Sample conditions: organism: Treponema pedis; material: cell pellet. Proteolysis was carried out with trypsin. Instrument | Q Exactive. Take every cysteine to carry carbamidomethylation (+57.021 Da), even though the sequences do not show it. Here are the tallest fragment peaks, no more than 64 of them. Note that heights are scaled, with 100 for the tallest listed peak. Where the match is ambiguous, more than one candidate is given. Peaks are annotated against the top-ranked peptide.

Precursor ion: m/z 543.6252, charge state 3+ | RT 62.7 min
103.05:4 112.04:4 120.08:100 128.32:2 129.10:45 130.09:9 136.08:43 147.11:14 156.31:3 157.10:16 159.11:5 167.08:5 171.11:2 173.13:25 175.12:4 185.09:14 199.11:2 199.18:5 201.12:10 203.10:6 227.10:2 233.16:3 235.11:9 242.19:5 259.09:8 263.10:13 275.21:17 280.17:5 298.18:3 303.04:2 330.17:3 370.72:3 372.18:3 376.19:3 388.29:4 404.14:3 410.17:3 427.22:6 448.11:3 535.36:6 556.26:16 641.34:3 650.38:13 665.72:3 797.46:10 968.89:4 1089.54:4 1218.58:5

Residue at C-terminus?
Lysine [K].

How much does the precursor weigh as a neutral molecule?
Evaluating 3 × (m/z − 1.00728) gives 1627.854 Da.

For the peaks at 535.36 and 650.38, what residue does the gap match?
The separation is 115.02, consistent with aspartate (D) at residue mass 115.03.

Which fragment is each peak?
147.11 y1 +K, 275.21 y2 +K, 388.29 y3 +I, 535.36 y4 +F, 650.38 y5 +D, 797.46 y6 +F, 298.18 b3 +IPS, 129.10 y1-H2O, 130.09 y1-NH3, 280.17 b3-H2O, 157.10 PS-CO internal, 167.08 PS-H2O internal, 173.13 SL-CO internal, 185.09 PS internal, 201.12 SL internal, 235.11 FD-CO internal, 242.19 IK internal, 259.09 EE internal, 263.10 FD internal, 330.17 SLE internal, 372.18 LEE internal, 376.19 DFI internal, 410.17 FDF internal, 556.26 PSLEE internal, 120.08 immonium F, 136.08 immonium Y

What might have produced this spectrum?
IPSLEEYFDFIKK
Confidence in the match: 0.99